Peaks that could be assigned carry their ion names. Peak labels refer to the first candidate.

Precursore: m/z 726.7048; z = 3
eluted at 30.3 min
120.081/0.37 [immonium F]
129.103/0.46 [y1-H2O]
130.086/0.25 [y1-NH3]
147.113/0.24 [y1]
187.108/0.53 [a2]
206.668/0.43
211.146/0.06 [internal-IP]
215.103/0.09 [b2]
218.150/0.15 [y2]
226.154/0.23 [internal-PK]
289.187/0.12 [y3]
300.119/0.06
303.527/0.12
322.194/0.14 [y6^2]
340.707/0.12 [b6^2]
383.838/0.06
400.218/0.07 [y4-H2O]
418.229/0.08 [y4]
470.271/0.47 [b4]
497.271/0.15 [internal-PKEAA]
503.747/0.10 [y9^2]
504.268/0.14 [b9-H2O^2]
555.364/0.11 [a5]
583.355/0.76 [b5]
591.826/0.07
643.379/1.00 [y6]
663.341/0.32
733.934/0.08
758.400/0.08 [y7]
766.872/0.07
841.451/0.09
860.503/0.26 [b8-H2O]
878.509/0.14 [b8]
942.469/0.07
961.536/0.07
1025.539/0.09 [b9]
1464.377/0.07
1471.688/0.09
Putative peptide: DVVRIPPTM(+15.99)FTM(+15.99)DPKEAAK - 99%
Modifications: oxidation on M9 and oxidation on M12
Formula: C95H156N24O30S2
Precursor mass error: +3.0 ppm
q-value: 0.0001
Neutral mass: 2177.093 Da
Residues whose order the peaks leave open: D1-V2, V3-R4, P7-T8, T11-M12, P14-K15

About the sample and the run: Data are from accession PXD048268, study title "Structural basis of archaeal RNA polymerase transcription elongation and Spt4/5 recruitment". The sample was prepared from Pyrococcus furiosus. Sample conditions: material: His-tag affinity eluate from cell lysate; genotype: His-tagged rpoD (RNA polymerase subunit D); treatment: pulldown bait: His-tagged RNA polymerase; time: 12 hours growth; medium: half-strength SME with yeast extract, peptone, pyruvate; setting: 95 °C, anaerobic. The protease used was trypsin. What were the spectra measured on? Q Exactive HF.